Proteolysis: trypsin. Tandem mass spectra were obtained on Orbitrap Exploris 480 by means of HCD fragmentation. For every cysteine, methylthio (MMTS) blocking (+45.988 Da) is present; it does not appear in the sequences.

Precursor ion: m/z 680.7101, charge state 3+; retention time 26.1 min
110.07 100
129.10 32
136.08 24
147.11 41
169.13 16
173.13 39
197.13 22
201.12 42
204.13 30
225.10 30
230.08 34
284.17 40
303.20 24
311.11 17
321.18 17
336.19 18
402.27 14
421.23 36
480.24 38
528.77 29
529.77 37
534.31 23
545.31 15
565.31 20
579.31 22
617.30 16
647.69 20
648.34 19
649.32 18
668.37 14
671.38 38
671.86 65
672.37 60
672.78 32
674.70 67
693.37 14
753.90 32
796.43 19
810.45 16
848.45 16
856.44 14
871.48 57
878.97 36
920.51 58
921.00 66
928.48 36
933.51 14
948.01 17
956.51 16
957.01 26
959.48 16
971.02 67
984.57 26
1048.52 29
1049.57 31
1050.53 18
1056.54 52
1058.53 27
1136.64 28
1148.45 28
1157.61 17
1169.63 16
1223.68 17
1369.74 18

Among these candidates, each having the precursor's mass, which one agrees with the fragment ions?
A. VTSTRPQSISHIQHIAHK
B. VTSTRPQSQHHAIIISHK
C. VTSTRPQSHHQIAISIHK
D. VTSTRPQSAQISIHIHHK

Option: D; peptide: VTSTRPQSAQISIHIHHK.

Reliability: 99%
Fragment ions:
110.07: immonium H
129.10: y1-H2O
147.11: y1
173.13: a2
201.12: b2
284.17: y2
336.19: y5²⁺
421.23: y3
528.77: b10²⁺
534.31: y4
545.31: b5
647.69: y17³⁺
671.38: y5
674.70: prec-H2O³⁺
753.90: b14²⁺
810.45: b15²⁺
871.48: y7
878.97: b16²⁺
920.51: y16²⁺
928.48: b9
971.02: y17²⁺
984.57: y8
1056.54: b10
1169.63: b11
1369.74: b13